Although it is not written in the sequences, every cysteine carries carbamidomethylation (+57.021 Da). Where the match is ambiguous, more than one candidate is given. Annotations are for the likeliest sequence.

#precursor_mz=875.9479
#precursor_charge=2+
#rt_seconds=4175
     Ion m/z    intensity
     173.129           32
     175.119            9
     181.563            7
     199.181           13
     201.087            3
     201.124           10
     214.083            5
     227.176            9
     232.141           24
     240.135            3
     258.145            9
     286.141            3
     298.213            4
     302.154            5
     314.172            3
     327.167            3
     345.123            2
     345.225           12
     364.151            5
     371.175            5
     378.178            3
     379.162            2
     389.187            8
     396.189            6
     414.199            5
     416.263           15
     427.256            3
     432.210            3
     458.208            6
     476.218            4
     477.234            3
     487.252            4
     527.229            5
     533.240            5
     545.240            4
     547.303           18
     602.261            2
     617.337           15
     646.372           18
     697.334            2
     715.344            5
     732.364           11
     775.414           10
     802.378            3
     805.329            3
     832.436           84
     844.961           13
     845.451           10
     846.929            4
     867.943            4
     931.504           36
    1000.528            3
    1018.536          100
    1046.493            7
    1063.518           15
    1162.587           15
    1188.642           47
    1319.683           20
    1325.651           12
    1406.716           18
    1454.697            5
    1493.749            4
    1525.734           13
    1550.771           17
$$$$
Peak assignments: 175.119 = y1 | 232.141 = y2 | 345.225 = y3 | 416.263 = y4 | 547.303 = y5 | 646.372 = y6 | 775.414 = y7 | 832.436 = y8 | 931.504 = y9 | 1018.536 = y10 | 1188.642 = y11 | 1319.683 = y12 | 1406.716 = y13 | 1493.749 = y14 | 1550.771 = y15 | 201.124 = b2 | 258.145 = b3 | 432.210 = b5 | 1000.528 = y10-H2O | 240.135 = b3-H2O | 327.167 = b4-H2O | 414.199 = b5-H2O | 545.240 = b6-H2O | 715.344 = b7-H2O | 802.378 = b8-H2O | 173.129 = a2 | 286.141 = internal VGE | 302.154 = internal MK(ac) | 371.175 = internal SMK(ac)-H2O | 389.187 = internal SMK(ac) | 476.218 = internal SSMK(ac)
Possible peptides:
* SIGSSMK(ac)SVGEVMAIGR (secure, 99%)
Modified residues: acetylation on K7 | Formula: C72H127N21O25S2 | Calculated monoisotopic mass: 1749.8753 Da | Error: +3.4 ppm | Share of listed intensity explained: 71% | Bonds covered: 15 of 16 | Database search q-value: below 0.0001 | Protein: Carbamoyl phosphate synthase arginine-specific large chain (CPA2, P03965) | Position in protein: 390-406 | Organism: Saccharomyces cerevisiae | Observed mass: 1749.881 Da | Order not shown by the fragments: S1-I2

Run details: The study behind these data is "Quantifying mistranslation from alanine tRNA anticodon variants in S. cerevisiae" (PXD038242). The sample originates from Saccharomyces cerevisiae. Conditions of this sample: material: cells; medium: medium lacking leucine and uracil. Protease: trypsin. Precursors were fragmented using HCD; instrument: Orbitrap Eclipse.